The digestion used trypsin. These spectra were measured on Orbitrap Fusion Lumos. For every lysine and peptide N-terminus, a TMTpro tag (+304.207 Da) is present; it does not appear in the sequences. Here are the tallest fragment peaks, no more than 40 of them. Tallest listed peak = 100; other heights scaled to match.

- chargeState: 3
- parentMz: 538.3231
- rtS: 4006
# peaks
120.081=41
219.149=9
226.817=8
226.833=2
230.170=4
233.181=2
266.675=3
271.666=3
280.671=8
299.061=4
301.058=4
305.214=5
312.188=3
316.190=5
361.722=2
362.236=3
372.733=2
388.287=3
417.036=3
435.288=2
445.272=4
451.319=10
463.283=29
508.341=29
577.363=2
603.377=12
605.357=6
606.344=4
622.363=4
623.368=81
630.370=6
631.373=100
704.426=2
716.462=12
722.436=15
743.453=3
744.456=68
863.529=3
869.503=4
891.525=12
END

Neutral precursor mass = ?
The value is 1611.947 Da, the product of (m/z − 1.00728) and 3.

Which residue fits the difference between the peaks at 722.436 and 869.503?
The step is 147.067; phenylalanine (F) has residue mass 147.068 and matches it.

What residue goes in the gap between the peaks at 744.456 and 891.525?
The distance between the peaks is 147.069, which fits the residue mass of phenylalanine (F), 147.068.

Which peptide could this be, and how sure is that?
  GTPAIFVN[+0.9840]GK (secure, 99%)

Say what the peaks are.
b4 (631.373), y3 (623.368), b5 (744.456), F immonium (120.081), y2 (508.341), b2 (463.283), y4 (722.436), b6 (891.525), a4 (603.377), a5 (716.462), y1 (451.319), y3-H2O (605.357), cleaved tag (305.214), y3-NH3 (606.344), y5 (869.503), b2-H2O (445.272), a6 (863.529), b1 (362.236), y3^2 (312.188), y4-H2O (704.426), y4^2 (361.722), a2 (435.288)

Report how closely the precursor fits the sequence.
The calculated value is m/z 538.3233, and the resulting error is -0.4 ppm.

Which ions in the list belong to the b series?
b1, b2, b4, b5 and b6.